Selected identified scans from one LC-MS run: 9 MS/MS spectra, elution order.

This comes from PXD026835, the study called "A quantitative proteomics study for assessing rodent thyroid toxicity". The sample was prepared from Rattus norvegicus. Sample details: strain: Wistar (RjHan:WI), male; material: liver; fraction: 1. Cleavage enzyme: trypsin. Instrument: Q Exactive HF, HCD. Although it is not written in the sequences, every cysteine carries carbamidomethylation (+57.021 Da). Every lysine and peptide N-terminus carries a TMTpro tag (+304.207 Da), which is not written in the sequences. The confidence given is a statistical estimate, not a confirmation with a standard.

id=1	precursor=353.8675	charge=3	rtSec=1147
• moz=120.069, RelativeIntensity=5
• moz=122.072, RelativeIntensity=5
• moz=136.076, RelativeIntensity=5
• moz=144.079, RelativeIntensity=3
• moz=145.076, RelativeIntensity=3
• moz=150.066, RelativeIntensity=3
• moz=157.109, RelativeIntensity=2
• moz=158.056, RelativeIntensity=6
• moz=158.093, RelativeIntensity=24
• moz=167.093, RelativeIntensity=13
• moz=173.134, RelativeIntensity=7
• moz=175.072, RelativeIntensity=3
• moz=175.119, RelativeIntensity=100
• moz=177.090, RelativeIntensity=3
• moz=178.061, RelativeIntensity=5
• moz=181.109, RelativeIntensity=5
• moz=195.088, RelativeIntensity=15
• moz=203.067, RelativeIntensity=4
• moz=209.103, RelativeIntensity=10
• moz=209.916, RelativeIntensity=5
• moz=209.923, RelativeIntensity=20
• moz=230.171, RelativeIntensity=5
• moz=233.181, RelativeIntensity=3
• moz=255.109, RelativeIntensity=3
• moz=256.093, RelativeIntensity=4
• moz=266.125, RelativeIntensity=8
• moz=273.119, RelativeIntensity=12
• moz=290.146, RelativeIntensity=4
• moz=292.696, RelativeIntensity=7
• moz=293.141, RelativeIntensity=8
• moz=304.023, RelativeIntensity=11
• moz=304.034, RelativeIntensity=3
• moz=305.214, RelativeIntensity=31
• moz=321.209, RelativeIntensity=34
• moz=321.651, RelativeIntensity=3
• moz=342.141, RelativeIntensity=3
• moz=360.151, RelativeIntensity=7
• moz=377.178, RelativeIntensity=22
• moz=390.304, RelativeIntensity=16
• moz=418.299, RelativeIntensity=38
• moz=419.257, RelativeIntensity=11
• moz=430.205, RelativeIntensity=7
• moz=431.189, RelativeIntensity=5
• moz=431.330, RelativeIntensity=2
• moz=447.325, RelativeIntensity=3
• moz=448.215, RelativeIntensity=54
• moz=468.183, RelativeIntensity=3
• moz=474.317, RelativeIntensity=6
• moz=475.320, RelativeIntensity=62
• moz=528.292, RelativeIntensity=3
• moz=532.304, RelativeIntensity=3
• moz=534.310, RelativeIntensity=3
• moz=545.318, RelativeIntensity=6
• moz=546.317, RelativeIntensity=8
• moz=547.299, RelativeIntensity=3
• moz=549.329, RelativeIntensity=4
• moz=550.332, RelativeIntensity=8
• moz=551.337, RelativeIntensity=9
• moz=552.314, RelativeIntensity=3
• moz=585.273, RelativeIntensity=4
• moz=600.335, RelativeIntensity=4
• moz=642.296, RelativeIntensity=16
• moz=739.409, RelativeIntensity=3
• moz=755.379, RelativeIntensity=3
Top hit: LGHASDR 0.99
Peak annotations: [(157.109, "y1-18"), (158.093, "y1-17"), (167.093, "int. GH-28"), (175.072, "int. SD-28"), (175.119, "y1"), (181.109, "int. HA-28"), (195.088, "int. GH"), (203.067, "int. SD"), (209.103, "int. HA"), (266.125, "int. GHA"), (273.119, "y2-17"), (290.146, "y2"), (293.141, "y5^2"), (305.214, "cleaved tag"), (321.651, "y6^2"), (360.151, "y3-17"), (377.178, "y3"), (390.304, "a1"), (418.299, "b1"), (430.205, "y4-18"), (431.189, "y4-17"), (447.325, "a2"), (448.215, "y4"), (475.320, "b2"), (585.273, "y5"), (642.296, "y6")]

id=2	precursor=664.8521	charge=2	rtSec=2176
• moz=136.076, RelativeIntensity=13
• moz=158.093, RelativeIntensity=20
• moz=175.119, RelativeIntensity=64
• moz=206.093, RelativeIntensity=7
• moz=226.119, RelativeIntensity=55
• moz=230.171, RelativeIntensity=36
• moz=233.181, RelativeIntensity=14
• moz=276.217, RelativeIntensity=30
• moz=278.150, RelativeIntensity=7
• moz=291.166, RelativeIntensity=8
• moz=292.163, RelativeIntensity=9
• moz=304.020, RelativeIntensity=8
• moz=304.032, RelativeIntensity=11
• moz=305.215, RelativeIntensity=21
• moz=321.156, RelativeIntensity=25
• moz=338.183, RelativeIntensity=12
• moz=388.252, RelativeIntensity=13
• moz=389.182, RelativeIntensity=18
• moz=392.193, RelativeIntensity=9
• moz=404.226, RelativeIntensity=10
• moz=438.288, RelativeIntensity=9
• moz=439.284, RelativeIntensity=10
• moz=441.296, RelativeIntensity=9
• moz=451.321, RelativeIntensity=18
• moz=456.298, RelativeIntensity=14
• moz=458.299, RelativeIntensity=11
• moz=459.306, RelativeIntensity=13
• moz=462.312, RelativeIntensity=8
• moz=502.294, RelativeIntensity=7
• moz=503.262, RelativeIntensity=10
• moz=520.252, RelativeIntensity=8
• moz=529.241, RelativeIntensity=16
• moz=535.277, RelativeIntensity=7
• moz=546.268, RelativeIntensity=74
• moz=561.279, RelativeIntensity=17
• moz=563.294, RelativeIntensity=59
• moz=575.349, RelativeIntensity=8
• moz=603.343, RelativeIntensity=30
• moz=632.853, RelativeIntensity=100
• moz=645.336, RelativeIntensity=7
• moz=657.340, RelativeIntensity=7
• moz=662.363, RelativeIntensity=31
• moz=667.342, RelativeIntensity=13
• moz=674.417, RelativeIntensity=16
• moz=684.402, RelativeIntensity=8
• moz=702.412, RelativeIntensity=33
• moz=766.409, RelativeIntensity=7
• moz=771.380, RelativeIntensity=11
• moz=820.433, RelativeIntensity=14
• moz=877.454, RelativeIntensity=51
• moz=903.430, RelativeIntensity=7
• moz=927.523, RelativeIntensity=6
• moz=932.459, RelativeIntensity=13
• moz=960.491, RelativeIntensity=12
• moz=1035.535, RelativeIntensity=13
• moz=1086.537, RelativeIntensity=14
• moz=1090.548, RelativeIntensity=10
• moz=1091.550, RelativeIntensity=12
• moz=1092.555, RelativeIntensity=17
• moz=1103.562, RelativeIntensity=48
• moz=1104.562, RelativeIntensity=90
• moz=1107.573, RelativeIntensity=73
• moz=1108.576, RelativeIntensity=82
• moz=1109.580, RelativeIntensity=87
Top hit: M(+15.99)GGTVPQYR 0.99
Peak annotations: [(136.076, "imm(Y)"), (158.093, "y1-17"), (175.119, "y1"), (305.215, "cleaved tag"), (321.156, "y2-17"), (338.183, "y2"), (389.182, "int. PQY"), (502.294, "b3-64"), (546.268, "y4-17"), (563.294, "y4"), (603.343, "b4-64"), (632.853, "precursor-64^2"), (645.336, "y5-17"), (662.363, "y5"), (667.342, "b4"), (702.412, "b5-64"), (766.409, "b5"), (820.433, "y7"), (877.454, "y8"), (927.523, "b7-64")]

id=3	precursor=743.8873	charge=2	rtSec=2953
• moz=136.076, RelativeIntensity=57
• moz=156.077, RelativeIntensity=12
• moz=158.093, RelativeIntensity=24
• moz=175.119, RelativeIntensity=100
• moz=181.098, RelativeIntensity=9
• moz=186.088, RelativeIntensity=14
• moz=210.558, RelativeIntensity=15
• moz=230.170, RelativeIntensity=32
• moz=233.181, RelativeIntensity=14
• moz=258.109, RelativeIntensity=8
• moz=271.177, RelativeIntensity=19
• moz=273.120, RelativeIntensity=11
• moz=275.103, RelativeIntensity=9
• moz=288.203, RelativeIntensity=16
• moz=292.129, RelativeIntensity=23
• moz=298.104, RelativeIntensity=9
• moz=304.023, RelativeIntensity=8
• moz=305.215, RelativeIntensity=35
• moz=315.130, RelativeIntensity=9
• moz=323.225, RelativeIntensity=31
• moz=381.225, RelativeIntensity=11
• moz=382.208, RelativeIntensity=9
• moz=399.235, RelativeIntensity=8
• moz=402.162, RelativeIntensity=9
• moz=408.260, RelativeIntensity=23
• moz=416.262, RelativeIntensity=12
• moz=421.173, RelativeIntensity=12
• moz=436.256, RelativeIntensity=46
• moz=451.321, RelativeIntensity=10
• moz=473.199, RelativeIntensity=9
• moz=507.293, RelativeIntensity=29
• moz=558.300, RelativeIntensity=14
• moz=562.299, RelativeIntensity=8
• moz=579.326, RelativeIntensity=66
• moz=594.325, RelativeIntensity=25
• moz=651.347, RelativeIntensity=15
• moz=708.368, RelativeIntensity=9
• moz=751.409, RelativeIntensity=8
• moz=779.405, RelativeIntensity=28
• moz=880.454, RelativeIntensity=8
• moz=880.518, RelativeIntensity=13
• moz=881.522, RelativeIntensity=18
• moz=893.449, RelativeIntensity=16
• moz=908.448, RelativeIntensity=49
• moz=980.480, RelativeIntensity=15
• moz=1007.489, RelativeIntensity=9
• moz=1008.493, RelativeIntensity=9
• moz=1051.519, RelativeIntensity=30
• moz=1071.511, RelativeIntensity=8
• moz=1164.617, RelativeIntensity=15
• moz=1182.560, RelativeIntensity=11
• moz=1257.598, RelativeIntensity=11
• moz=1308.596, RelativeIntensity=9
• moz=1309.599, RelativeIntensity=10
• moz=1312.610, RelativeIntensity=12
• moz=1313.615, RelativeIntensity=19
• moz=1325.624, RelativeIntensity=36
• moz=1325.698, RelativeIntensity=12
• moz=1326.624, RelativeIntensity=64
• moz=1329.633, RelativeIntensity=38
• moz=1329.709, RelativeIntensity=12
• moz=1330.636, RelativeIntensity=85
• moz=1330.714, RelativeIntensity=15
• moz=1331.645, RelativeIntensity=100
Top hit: MASGQEYQIR 0.99
Peak annotations: [(136.076, "imm(Y)"), (158.093, "y1-17"), (175.119, "y1"), (186.088, "int. GQ"), (258.109, "int. QE"), (271.177, "y2-17"), (273.120, "int. SGQ"), (288.203, "y2"), (292.129, "int. YQ"), (305.215, "cleaved tag"), (315.130, "int. GQE"), (399.235, "y3-17"), (402.162, "int. SGQE"), (408.260, "a1"), (416.262, "y3"), (421.173, "int. QEY"), (436.256, "b1"), (507.293, "b2"), (562.299, "y4-17"), (579.326, "y4"), (594.325, "b3"), (651.347, "b4"), (708.368, "y5"), (751.409, "a5"), (779.405, "b5"), (880.454, "a6"), (893.449, "y7"), (908.448, "b6"), (980.480, "y8"), (1051.519, "y9"), (1071.511, "b7")]

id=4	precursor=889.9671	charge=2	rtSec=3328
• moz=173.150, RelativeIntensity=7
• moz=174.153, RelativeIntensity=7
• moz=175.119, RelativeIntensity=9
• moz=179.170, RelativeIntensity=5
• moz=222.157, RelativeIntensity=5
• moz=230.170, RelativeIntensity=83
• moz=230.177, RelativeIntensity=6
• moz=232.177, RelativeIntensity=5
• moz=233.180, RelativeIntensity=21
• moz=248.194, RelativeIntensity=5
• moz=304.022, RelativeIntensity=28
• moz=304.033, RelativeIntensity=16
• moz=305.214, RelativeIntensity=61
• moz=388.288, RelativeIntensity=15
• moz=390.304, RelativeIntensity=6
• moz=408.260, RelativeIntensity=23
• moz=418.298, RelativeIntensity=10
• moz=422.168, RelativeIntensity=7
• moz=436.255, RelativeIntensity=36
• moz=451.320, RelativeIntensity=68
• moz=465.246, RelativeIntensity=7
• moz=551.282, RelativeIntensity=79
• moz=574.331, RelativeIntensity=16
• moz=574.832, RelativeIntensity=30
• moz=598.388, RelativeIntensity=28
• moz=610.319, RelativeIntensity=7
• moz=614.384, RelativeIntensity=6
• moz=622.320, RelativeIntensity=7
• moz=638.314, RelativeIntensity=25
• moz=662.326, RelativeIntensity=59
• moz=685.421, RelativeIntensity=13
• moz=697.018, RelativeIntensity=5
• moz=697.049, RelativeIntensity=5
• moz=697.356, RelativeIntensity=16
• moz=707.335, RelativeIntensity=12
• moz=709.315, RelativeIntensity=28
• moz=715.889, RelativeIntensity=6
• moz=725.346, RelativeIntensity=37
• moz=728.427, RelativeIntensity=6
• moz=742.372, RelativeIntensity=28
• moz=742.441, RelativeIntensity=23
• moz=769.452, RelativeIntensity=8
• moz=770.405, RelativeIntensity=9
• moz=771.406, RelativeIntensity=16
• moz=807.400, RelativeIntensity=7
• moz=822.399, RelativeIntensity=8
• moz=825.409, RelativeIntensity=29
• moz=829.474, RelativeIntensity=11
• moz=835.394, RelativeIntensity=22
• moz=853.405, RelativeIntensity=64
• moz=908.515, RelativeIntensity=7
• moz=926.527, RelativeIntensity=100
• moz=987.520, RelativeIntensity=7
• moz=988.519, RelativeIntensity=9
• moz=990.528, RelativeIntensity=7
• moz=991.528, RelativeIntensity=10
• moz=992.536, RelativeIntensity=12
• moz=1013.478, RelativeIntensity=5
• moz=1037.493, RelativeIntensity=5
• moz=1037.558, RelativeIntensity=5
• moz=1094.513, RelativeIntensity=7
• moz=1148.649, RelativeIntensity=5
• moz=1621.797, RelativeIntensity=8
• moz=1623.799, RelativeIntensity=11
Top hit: MDSSQPSGSFK 0.99
Peak annotations: [(305.214, "cleaved tag"), (408.260, "a1"), (436.255, "b1"), (451.320, "y1"), (551.282, "b2"), (598.388, "y2"), (610.319, "a3"), (638.314, "b3"), (685.421, "y3"), (697.356, "a4"), (707.335, "b4-18"), (725.346, "b4"), (742.441, "y4"), (825.409, "a5"), (829.474, "y5"), (835.394, "b5-18"), (853.405, "b5"), (908.515, "y6-18"), (926.527, "y6"), (1037.493, "b7"), (1037.558, "y7-17"), (1094.513, "b8")]

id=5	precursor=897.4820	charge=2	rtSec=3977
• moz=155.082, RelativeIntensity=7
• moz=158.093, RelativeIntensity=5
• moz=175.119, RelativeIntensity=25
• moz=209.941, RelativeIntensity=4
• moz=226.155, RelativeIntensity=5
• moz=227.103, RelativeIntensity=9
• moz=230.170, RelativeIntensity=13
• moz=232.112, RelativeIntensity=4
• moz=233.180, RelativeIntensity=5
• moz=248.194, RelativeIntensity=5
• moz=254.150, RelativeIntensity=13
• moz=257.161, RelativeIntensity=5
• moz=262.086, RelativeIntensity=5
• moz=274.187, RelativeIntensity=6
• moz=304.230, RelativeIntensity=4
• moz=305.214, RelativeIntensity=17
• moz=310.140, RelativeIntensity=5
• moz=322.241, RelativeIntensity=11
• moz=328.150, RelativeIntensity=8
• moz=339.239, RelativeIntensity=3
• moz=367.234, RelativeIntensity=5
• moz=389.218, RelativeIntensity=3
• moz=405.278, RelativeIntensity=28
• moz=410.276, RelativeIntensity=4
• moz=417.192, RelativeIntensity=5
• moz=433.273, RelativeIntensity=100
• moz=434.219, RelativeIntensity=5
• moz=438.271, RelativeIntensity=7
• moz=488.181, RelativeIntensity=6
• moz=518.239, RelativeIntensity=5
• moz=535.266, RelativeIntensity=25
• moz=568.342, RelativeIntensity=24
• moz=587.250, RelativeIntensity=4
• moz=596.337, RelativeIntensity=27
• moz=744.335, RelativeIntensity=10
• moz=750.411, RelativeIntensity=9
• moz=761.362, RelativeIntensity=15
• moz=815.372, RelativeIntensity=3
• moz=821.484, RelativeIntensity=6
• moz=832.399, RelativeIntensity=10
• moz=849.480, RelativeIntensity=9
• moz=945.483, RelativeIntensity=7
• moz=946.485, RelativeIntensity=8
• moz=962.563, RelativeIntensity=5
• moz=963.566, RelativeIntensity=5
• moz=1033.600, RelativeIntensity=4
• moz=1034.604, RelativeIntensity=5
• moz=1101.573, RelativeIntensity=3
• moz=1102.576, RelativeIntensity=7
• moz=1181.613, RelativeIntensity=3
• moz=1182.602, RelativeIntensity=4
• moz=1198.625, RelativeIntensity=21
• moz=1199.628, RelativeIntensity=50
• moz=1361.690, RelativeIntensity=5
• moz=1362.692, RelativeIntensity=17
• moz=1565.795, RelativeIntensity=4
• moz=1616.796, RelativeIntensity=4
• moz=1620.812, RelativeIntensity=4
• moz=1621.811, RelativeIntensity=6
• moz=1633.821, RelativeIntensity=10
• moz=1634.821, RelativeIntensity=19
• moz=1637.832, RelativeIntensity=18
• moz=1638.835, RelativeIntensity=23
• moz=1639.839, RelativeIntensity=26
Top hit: QYPGVLAPETCVR 0.99
Peak annotations: [(155.082, "int. PG"), (158.093, "y1-17"), (175.119, "y1"), (227.103, "int. PE"), (254.150, "int. PGV"), (257.161, "y2-17"), (262.086, "int. TC"), (274.187, "y2"), (305.214, "cleaved tag"), (310.140, "int. PET-18"), (328.150, "int. PET"), (367.234, "int. PGVL"), (405.278, "a1"), (417.192, "y3-17"), (433.273, "b1"), (434.219, "y3"), (438.271, "int. PGVLA"), (488.181, "int. PETC"), (518.239, "y4-17"), (535.266, "y4"), (568.342, "a2"), (587.250, "int. PETCV"), (596.337, "b2"), (744.335, "y6-17"), (750.411, "b4"), (761.362, "y6"), (815.372, "y7-17"), (821.484, "a5"), (832.399, "y7"), (849.480, "b5"), (945.483, "y8"), (946.485, "y8 iso1"), (962.563, "b6"), (963.566, "b6 iso1"), (1033.600, "b7"), (1034.604, "b7 iso1"), (1101.573, "y10"), (1198.625, "y11"), (1361.690, "y12")]

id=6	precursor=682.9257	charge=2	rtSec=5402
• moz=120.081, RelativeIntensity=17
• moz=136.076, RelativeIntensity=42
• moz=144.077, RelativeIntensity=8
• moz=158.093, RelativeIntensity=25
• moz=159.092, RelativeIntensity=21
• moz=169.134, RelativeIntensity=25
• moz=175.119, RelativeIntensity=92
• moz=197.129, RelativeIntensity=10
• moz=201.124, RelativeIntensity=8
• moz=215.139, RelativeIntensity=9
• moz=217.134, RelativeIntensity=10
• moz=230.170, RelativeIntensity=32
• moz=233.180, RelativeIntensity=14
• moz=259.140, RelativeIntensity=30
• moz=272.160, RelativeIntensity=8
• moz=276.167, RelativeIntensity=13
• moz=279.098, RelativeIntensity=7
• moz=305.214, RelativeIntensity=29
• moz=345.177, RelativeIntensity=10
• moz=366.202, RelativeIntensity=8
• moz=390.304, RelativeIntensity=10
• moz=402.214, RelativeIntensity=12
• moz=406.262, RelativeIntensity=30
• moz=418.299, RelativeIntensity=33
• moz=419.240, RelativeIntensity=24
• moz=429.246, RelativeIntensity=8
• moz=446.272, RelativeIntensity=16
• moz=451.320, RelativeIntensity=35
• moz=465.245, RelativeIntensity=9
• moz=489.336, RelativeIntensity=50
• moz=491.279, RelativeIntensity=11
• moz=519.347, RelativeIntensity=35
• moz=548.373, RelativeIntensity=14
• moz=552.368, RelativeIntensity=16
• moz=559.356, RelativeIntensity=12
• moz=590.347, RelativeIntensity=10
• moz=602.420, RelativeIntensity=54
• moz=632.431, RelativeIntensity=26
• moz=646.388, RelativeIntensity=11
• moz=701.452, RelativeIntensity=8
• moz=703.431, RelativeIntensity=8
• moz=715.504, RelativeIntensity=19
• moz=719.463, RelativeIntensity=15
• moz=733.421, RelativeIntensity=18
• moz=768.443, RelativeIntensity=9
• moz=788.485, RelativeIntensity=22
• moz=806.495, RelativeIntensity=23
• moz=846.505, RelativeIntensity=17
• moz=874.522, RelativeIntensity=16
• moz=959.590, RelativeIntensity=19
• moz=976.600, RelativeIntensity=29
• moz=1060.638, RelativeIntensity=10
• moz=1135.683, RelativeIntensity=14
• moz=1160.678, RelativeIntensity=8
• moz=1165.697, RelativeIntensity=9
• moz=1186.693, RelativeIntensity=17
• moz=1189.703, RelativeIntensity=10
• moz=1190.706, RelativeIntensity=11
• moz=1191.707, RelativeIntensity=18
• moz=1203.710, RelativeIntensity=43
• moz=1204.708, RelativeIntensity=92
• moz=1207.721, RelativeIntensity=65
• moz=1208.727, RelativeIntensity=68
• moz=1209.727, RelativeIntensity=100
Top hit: TLLSSLGITR 0.99
Peak annotations: [(158.093, "y1-17"), (175.119, "y1"), (259.140, "y2-17"), (272.160, "int. GIT"), (276.167, "y2"), (305.214, "cleaved tag"), (345.177, "int. SSLG"), (406.262, "b1"), (429.246, "y4-17"), (446.272, "y4"), (519.347, "b2"), (559.356, "y5"), (632.431, "b3"), (646.388, "y6"), (701.452, "b4-18"), (719.463, "b4"), (733.421, "y7"), (788.485, "b5-18"), (806.495, "b5"), (846.505, "y8"), (959.590, "y9"), (976.600, "b7")]

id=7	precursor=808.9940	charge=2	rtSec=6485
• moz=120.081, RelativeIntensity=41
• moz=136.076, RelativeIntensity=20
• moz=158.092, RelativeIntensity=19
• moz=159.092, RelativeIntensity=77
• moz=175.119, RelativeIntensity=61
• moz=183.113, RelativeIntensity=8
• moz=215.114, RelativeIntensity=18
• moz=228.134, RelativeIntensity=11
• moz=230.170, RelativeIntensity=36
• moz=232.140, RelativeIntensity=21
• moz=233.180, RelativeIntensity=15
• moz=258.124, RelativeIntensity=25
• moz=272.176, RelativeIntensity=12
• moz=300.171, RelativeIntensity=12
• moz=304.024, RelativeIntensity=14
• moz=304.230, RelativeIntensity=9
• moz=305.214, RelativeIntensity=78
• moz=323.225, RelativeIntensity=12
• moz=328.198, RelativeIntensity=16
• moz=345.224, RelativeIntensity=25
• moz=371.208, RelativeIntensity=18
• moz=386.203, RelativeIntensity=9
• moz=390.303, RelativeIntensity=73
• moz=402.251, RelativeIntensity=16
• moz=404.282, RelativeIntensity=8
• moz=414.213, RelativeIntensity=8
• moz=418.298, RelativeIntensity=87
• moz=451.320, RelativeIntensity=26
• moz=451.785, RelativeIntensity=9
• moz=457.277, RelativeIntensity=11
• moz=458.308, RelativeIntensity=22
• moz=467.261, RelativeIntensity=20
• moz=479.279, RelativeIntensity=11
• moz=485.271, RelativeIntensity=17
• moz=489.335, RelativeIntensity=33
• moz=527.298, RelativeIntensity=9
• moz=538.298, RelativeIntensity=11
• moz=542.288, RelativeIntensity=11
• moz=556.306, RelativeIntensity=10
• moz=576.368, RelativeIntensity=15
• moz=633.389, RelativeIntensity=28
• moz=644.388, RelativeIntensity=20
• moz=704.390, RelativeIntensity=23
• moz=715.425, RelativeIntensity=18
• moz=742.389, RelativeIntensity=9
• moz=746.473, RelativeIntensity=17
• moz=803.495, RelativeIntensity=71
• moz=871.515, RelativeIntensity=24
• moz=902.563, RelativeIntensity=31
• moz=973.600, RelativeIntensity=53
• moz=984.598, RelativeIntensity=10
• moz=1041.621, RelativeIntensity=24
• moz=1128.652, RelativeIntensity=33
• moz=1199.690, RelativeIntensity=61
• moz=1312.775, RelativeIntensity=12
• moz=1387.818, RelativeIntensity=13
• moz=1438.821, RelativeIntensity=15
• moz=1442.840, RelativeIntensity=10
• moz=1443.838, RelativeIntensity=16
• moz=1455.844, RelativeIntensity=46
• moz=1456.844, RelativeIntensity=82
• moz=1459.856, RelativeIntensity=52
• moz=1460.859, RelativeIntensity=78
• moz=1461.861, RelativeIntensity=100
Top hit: IASGLGVAWIIGR 0.99
Peak annotations: [(158.092, "y1-17"), (159.092, "imm(W)"), (175.119, "y1"), (215.114, "y2-17"), (228.134, "int. GLG"), (232.140, "y2"), (258.124, "int. AW"), (272.176, "int. WI-28"), (300.171, "int. WI"), (305.214, "cleaved tag"), (328.198, "y3-17"), (345.224, "y3"), (371.208, "int. AWI"), (390.303, "a1"), (414.213, "int. GVAW"), (418.298, "b1"), (458.308, "y4"), (489.335, "b2"), (576.368, "b3"), (633.389, "b4"), (644.388, "y5"), (715.425, "y6"), (746.473, "b5"), (803.495, "b6"), (871.515, "y8"), (902.563, "b7"), (973.600, "b8"), (984.598, "y9"), (1041.621, "y10"), (1128.652, "y11"), (1199.690, "y12")]

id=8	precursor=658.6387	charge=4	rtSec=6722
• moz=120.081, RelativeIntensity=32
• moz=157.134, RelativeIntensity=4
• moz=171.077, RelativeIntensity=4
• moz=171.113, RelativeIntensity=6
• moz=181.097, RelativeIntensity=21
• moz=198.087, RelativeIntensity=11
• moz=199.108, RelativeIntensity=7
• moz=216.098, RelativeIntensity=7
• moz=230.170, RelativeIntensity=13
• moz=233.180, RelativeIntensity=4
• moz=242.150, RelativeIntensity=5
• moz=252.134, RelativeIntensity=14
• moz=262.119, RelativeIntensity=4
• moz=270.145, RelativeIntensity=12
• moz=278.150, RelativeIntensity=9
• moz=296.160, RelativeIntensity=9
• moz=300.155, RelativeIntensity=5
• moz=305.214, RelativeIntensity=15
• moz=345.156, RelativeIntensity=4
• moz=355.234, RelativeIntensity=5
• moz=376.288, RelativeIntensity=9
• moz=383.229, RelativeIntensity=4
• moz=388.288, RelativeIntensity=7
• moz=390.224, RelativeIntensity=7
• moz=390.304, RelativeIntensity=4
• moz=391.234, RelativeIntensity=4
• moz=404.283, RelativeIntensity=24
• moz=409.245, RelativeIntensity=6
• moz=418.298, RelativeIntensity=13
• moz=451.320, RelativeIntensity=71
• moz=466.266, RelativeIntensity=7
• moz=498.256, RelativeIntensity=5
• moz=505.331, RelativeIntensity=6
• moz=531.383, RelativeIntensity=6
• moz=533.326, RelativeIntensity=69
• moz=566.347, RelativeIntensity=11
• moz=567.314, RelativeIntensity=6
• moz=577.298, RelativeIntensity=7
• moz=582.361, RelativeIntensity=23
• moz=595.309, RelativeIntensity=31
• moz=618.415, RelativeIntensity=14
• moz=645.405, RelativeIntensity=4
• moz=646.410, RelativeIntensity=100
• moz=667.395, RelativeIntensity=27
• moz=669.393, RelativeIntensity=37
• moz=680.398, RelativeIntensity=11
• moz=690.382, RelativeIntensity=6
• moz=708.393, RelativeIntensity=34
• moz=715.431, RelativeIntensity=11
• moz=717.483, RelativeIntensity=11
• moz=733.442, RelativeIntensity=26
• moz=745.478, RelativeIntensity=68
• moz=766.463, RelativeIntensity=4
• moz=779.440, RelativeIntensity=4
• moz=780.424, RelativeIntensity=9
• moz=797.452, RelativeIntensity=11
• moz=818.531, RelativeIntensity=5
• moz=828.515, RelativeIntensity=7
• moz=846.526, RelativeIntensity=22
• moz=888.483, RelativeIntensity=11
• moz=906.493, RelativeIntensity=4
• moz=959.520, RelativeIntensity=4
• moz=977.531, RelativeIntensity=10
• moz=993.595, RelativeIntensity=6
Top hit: VELVPPTLGEIPTAIQSMK 0.90
Peak annotations: [(171.113, "int. LG"), (181.097, "int. PT-18"), (198.087, "int. QS-18"), (199.108, "int. PT"), (216.098, "int. QS"), (242.150, "int. IQ"), (252.134, "int. PTA-18"), (270.145, "int. PTA"), (278.150, "int. PPT-18"), (296.160, "int. PPT"), (300.155, "int. LGE"), (305.214, "cleaved tag"), (376.288, "a1"), (383.229, "int. IPTA"), (390.224, "y4-18^2"), (404.283, "b1"), (409.245, "int. PPTL"), (451.320, "y1"), (466.266, "int. PPTLG"), (498.256, "int. PTLGE"), (505.331, "a2"), (533.326, "b2"), (582.361, "y2"), (595.309, "int. PPTLGE"), (618.415, "a3"), (646.410, "b3"), (669.393, "y3"), (717.483, "a4"), (745.478, "b4"), (779.440, "y4-18"), (780.424, "y4-17"), (797.452, "y4")]
Further peaks fit a co-eluting peptide: IIDSLFNTVTDK (3+), giving b2 531.383, y2 566.347, y3 667.395, b4 733.442, y4 766.463, b5 846.526, b6 993.595

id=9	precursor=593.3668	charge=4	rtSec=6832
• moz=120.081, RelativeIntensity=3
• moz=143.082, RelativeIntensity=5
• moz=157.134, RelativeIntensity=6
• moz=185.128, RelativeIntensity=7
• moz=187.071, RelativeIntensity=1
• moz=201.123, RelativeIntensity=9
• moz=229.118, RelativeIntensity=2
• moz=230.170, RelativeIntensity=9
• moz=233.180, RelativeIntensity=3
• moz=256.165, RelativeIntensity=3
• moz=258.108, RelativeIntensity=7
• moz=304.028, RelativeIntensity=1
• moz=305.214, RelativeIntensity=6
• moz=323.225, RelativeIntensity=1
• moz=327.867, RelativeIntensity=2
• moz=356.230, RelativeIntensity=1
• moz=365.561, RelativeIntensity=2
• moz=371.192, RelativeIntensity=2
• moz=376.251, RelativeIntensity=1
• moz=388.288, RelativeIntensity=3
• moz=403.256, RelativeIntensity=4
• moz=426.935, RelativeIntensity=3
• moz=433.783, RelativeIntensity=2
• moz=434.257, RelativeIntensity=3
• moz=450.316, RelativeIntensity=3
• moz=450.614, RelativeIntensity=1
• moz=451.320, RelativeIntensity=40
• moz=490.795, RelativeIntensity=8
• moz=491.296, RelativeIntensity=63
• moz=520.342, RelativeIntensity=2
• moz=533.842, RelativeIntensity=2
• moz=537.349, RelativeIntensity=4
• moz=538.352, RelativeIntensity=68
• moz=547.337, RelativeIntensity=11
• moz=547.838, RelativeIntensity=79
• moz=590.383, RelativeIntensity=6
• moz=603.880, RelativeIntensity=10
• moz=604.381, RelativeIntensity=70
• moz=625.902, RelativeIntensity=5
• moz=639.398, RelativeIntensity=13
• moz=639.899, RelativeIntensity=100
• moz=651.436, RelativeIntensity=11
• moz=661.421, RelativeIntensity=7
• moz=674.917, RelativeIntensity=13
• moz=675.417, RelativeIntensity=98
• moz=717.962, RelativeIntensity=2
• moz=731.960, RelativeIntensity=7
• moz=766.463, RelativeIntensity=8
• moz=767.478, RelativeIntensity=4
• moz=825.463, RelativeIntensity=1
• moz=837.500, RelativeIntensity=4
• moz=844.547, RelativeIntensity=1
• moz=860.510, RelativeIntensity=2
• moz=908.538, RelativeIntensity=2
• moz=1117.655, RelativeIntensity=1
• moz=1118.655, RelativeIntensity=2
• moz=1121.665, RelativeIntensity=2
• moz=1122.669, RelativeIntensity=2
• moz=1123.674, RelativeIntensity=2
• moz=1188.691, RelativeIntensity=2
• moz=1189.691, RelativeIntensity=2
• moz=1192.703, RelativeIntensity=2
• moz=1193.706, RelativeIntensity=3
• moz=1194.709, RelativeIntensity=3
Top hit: EKDILAAIAADLSK 0.99
Peak annotations: [(143.082, "int. AA"), (157.134, "int. LA-28"), (185.128, "int. LA"), (187.071, "int. AD"), (201.123, "int. LS"), (229.118, "int. DI"), (256.165, "int. LAA"), (258.108, "int. AAD"), (305.214, "cleaved tag"), (371.192, "int. IAAD"), (433.783, "b2^2"), (434.257, "b1"), (451.320, "y1"), (491.296, "b3^2"), (520.342, "y2-18"), (538.352, "y2"), (547.838, "b4^2"), (604.381, "b5^2"), (639.899, "b6^2"), (651.436, "y3"), (661.421, "int. KDI"), (675.417, "b7^2"), (731.960, "b8^2"), (766.463, "y4"), (767.478, "b9^2"), (837.500, "y5"), (860.510, "b11^2"), (908.538, "y6")]